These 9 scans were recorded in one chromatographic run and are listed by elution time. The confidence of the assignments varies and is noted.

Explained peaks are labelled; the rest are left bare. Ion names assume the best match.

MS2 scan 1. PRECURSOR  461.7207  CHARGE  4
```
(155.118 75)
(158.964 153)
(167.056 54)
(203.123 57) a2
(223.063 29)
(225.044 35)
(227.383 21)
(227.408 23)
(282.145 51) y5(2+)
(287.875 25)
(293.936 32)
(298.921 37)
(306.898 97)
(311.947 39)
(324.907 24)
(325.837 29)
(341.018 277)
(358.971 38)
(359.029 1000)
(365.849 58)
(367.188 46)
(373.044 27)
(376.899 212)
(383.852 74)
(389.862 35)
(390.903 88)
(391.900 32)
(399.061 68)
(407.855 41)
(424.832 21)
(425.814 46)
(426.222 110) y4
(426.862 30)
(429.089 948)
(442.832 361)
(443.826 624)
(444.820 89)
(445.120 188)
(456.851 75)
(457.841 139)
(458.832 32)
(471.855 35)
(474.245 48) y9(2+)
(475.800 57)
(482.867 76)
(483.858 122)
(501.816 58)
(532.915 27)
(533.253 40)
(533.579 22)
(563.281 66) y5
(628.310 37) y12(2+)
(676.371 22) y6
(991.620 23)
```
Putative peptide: VMQETHGNPSSIHGHGR [high, 90%]
Theoretical neutral mass: 1842.8544 Da
Matched intensity: 6%
Backbone bonds with an ion: 5 of 16
Organism: Streptococcus pneumoniae
Measured neutral mass: 1842.854 Da
Residues whose order the peaks leave open: V1-T5, H6-N8, P9-S11, G14-R17

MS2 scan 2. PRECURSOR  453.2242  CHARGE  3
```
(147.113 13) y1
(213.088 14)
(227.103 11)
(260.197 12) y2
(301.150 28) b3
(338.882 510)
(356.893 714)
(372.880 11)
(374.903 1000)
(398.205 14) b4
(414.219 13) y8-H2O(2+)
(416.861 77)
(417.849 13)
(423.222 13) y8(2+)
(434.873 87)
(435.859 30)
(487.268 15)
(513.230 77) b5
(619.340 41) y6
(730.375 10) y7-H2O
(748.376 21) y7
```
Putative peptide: KGDPDPESNSALK [high, 90%]
Theoretical neutral mass: 1356.6521 Da
Matched intensity: 9%
Backbone bonds with an ion: 7 of 12
Organism: Streptococcus pneumoniae
Measured neutral mass: 1356.651 Da
Residues whose order the peaks leave open: K1-D3, S8-A11

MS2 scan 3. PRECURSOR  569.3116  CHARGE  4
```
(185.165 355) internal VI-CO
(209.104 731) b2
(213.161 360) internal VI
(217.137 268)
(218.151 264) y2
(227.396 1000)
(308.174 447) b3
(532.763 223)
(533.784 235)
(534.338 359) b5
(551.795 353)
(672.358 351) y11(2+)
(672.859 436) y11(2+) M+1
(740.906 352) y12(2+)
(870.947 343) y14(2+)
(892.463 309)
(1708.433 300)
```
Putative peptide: AHVILPYHIELDRLQEEAK [high, 90%]
Theoretical neutral mass: 2273.2168 Da
Matched intensity: 60%
Backbone bonds with an ion: 6 of 18
Organism: Streptococcus pneumoniae
Measured neutral mass: 2273.217 Da
Residues whose order the peaks leave open: A1-H2, P6-Y7, I9-E17, A18-K19

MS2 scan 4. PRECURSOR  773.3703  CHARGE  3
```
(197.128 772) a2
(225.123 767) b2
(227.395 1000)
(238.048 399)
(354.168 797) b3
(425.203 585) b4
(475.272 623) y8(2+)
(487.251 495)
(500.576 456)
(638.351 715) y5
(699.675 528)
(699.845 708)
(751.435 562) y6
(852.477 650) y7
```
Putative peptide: [-17.0265]-QLEAYNAEHTDNPTILNYTK [high, 90%]
Theoretical neutral mass: 2317.0863 Da
Matched intensity: 60%
Backbone bonds with an ion: 7 of 19
Organism: Streptococcus pneumoniae
Measured neutral mass: 2317.089 Da
Residues whose order the peaks leave open: Q1-L2, Y5-N12, L16-K20

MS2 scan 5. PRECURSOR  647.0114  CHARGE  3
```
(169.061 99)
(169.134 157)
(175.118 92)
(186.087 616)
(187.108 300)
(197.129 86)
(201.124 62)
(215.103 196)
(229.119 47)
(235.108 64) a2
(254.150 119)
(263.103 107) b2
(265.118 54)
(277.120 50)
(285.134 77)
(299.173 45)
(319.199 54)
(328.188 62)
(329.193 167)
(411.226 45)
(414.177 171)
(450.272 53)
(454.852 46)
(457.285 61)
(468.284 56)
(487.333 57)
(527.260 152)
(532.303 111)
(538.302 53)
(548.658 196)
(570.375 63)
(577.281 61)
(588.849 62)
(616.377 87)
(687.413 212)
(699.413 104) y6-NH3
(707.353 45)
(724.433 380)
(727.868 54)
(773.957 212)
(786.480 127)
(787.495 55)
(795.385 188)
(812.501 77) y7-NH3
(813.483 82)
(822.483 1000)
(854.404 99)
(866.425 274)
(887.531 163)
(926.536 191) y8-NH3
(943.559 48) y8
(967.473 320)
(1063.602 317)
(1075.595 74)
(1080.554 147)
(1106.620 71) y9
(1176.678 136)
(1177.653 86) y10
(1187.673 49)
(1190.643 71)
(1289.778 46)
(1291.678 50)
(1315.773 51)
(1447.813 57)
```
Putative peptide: FDATVEVAYNLNIDVKK [high, 90%]
Theoretical neutral mass: 1938.0098 Da
Matched intensity: 9%
Backbone bonds with an ion: 4 of 16
Organism: Streptococcus pneumoniae
Measured neutral mass: 1938.012 Da
Residues whose order the peaks leave open: F1-D2, A3-V7, N10-K17
Further peaks fit a co-eluting peptide: DVLTAAFEETAK, 2+, precursor 647.83. Ions: 215.103 b2 | 319.199 y3 | 328.188 b3 | 577.281 y5 | 795.385 y7 | 866.425 y8 | 967.473 y9 | 1080.554 y10

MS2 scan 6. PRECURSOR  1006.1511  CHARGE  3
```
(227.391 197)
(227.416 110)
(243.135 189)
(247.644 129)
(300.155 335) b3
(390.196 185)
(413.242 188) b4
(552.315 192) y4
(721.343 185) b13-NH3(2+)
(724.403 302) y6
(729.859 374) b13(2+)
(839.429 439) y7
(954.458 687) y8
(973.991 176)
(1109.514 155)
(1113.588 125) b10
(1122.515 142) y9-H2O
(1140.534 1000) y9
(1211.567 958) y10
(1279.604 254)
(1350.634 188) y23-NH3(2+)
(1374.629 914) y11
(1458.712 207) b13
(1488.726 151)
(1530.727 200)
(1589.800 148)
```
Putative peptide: LADLVKEETNTEDAIYAWDDTATLYR [high, 90%]
Theoretical neutral mass: 3015.4349 Da
Matched intensity: 77%
Backbone bonds with an ion: 11 of 25
Organism: Streptococcus pneumoniae
Measured neutral mass: 3015.431 Da
Residues whose order the peaks leave open: L1-D3, V5-N10, T11-D13, A14-I15, T21-A22, T23-R26

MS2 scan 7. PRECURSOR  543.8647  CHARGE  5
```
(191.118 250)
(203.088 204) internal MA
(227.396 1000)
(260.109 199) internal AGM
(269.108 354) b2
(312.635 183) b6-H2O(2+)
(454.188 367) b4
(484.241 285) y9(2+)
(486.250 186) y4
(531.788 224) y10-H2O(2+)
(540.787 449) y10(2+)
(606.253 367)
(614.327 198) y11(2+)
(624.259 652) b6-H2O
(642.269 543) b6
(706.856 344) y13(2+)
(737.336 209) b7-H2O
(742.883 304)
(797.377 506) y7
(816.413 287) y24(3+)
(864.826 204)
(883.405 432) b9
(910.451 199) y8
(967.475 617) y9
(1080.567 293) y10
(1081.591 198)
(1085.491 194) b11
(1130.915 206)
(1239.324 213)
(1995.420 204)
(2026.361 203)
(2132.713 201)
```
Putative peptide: MHNASTIAGMAFANAFLGISHSMAHK [high, 90%]
Theoretical neutral mass: 2714.2880 Da
Matched intensity: 67%
Backbone bonds with an ion: 12 of 25
Organism: Streptococcus pneumoniae
Measured neutral mass: 2714.287 Da
Residues whose order the peaks leave open: M1-H2, N3-A4, S5-T6, I7-G9, M10-A11, F12-A13, N14-A15, S20-S22, M23-K26

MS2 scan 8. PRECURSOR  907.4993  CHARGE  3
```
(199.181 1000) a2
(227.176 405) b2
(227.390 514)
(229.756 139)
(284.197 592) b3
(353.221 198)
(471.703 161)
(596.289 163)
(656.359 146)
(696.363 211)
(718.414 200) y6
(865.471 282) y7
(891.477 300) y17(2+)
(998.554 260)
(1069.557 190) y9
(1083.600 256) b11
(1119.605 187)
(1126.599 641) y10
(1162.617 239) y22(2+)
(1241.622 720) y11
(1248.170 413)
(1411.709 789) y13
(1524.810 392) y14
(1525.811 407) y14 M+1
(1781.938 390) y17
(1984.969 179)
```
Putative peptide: IIGLSLENVSGLLGIDGGFFSNLKEK [high, 90%]
Theoretical neutral mass: 2719.4796 Da
Matched intensity: 73%
Backbone bonds with an ion: 12 of 25
Organism: Streptococcus pneumoniae
Measured neutral mass: 2719.476 Da
Residues whose order the peaks leave open: S5-V9, S10-G11, G14-I15, G18-F19, S21-K26

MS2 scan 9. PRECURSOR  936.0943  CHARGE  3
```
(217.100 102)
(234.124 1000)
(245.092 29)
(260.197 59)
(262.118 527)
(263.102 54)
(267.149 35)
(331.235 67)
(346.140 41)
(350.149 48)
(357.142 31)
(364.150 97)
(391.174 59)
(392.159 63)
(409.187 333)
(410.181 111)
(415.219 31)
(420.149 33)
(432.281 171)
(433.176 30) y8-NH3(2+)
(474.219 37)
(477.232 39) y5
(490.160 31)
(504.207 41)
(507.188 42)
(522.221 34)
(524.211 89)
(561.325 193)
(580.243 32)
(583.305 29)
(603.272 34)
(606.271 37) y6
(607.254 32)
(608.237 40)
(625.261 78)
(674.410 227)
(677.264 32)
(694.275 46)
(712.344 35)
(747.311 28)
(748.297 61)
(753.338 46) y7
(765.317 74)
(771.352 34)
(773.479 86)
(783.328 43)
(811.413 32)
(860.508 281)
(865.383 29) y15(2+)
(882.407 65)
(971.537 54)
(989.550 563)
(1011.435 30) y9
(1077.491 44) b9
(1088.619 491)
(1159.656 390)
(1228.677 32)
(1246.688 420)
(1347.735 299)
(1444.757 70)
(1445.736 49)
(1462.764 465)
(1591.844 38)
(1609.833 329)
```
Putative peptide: IAEAFTWEEIVVDYEEEFEGGKSE [low, 60%]
Measured neutral mass: 2805.261 Da

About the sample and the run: Derived from Streptococcus pneumoniae D39. The study examines how the conserved streptococcal S protein (Ess) coordinates cell wall repair and modification in Streptococcus pneumoniae. Proteins interacting with the S protein were identified by GFP-Trap pull-down of a GFP-Ess fusion strain compared with a strain expressing GFP alone as a negative control, followed by LC-MS/MS. Cells grown in C+Y to OD600 0.2, detergent lysis and sonication, GFP-Trap pull-down; on-bead miST digestion (deoxycholate, chloroacetamide, Trypsin/LysC), SCX desalting; LC-MS/MS on Orbitrap Exploris 480. Sample details: strain: D39; material: cell lysate; medium: C+Y medium; time: exponential phase (OD600 0.2); extract: GFP-Trap pull-down. The digestion used trypsin. Recorded on Orbitrap Exploris 480.